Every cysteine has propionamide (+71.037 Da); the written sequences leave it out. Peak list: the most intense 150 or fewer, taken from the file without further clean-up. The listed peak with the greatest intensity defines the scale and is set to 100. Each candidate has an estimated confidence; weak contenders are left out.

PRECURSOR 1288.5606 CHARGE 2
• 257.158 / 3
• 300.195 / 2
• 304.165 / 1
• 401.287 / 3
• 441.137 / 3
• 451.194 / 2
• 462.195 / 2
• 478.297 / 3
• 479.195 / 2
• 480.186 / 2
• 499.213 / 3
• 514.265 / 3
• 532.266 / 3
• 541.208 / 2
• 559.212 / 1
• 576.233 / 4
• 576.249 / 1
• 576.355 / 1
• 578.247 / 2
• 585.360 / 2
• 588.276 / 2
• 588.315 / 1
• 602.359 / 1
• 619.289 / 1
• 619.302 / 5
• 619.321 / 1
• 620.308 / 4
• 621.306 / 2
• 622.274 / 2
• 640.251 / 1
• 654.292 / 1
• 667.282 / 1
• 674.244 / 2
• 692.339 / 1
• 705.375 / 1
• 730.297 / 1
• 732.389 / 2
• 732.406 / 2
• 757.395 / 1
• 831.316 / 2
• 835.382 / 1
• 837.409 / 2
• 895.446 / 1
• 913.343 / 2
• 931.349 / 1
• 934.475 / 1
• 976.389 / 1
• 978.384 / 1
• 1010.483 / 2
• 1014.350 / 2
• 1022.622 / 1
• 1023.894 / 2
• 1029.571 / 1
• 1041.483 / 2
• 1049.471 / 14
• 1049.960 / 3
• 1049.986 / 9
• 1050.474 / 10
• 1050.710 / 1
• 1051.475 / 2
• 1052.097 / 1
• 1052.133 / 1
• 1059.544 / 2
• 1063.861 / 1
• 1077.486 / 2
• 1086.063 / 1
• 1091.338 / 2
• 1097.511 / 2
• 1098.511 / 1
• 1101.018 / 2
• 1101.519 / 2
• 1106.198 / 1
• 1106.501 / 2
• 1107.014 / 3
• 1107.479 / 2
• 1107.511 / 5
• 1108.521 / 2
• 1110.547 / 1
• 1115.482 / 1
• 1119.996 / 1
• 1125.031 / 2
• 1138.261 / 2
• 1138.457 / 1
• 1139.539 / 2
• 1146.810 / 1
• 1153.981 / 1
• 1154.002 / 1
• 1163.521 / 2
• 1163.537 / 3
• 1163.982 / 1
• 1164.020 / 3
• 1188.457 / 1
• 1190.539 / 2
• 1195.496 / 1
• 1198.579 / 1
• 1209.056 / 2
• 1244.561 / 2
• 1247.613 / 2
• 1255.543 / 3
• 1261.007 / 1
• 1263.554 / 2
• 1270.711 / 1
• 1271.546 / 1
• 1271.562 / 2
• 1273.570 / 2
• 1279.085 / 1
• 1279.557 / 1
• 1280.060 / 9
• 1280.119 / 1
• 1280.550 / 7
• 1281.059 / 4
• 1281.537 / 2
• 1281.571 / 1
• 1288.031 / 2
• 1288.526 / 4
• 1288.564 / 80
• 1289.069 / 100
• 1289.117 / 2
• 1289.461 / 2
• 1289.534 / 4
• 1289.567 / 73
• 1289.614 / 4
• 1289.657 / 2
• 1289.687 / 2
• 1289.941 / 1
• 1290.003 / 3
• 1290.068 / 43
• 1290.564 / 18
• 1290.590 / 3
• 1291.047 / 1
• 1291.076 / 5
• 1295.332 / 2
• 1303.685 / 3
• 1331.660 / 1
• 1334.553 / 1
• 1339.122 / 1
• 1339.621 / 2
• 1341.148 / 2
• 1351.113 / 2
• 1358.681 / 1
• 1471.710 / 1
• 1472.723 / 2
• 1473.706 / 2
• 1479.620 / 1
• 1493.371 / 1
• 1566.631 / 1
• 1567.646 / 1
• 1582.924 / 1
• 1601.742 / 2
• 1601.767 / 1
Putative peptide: SYNNPPCEENLFSDYISEVER [firm, 99%]
Modified residues: only the fixed ones; Error: -4.1 ppm; Matched intensity: 43%; Source protein: Glutamate receptor ionotropic, NMDA 2B (GRIN2B, Q13224); Protein positions: 948-968; Species: Homo sapiens; Observed mass: 2575.107 Da; Residues the ladder does not order: S1-Y2, P6-E8, N10-L11, E18-V19, E20-R21
What each peak is: 304.165 y2, 532.266 y4, 619.302 y5, 732.389 y6, 895.446 y7, 1010.483 y8, 1097.511 y9, 1244.561 y10, 1471.710 y12, 1049.471 y17(2+), 1106.501 y18(2+), 1163.521 y19(2+), 479.195 b4, 576.249 b5, 976.389 b8, 1479.620 b12, 1566.631 b13, 514.265 y4-H2O, 559.212 b5-NH3, 451.194 a4, 1279.557 parent-H2O(2+), 1280.060 parent-NH3(2+), 1288.564 parent(2+), 620.308 y5 M+1, 1098.511 y9 M+1, 1164.020 y19(2+) M+1, 1280.550 parent-NH3(2+) M+1, 1281.059 parent-NH3(2+) M+2, 1281.571 parent-NH3(2+) M+3, 1289.069 parent(2+) M+1, 1472.723 y12 M+1, 1567.646 b13 M+1

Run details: The specimen is from Homo sapiens. Sample details: material: cerebral cortex; clinical group: chronic traumatic encephalopathy; extract: sarkosyl-insoluble fraction. The sample was digested using trypsin. Acquisition was done on timsTOF Pro.